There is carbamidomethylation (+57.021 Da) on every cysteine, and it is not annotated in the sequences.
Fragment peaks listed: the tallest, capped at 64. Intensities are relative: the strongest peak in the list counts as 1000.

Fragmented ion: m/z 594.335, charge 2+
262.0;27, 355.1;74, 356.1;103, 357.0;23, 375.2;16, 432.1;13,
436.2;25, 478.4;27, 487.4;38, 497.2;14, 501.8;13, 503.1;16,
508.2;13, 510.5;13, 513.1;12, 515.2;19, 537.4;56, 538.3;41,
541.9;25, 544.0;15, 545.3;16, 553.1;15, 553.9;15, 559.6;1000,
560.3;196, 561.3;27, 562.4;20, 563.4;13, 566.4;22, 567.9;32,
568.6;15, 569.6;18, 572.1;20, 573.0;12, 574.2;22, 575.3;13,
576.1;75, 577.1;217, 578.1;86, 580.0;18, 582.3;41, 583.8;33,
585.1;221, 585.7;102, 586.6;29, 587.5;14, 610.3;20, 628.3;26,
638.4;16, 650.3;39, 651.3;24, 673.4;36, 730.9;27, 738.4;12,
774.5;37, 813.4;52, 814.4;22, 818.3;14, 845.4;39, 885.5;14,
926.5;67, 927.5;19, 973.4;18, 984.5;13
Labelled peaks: {"y6": 560.3, "y7": 673.4, "y8": 774.5, "y9": 845.4, "b6": 628.3, "b6-H2O": 610.3, "precursor-H2O 2+": 585.1, "y6 M+1": 561.3}
Suggested sequence: LTQATLGAEVGK
Confidence: near certain, 99%
Runners-up: nothing close
Modified residues: none
Formula: C51H90N14O18
Theoretical neutral mass: 1186.6558 Da
Measured neutral mass: 1186.655 Da
Residues whose order the peaks leave open: L1-Q3, G7-K12

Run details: Peptides were generated by digestion with trypsin. Fragmentation method: CID. MS2 resolution: low (0.5 m/z tolerance).